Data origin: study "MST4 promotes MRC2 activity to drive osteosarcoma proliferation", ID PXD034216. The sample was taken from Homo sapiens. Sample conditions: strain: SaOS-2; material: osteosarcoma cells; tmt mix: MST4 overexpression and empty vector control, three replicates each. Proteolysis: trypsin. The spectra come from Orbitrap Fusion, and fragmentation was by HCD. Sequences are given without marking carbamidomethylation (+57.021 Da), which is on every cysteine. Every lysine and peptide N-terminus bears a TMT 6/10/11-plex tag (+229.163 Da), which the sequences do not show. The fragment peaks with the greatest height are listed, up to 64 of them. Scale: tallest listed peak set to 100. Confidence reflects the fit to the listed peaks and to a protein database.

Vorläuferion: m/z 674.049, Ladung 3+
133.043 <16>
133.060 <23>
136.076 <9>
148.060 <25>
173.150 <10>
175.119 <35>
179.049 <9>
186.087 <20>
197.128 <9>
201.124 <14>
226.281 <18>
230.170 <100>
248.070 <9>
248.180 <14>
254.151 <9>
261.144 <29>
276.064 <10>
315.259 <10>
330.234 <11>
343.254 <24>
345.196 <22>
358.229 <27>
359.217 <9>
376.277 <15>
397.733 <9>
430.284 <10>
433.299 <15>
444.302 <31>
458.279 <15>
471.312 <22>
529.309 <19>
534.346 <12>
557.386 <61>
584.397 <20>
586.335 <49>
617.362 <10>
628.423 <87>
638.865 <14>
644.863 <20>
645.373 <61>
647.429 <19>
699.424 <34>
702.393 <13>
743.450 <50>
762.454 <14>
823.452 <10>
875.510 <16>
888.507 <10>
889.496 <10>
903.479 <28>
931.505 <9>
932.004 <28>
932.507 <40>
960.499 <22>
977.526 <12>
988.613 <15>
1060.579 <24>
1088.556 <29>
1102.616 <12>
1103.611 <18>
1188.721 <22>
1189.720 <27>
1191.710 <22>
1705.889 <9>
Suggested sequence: ETQTVKEELESLR - fairly confident
Share of listed intensity explained: 12% | Bond coverage: 3 of 12 | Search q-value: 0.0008
Assigned peaks:
y1 +R	175.12
y5	617.36
b8²⁺	702.39
b10²⁺ +LE	823.45
cleaved tag	230.17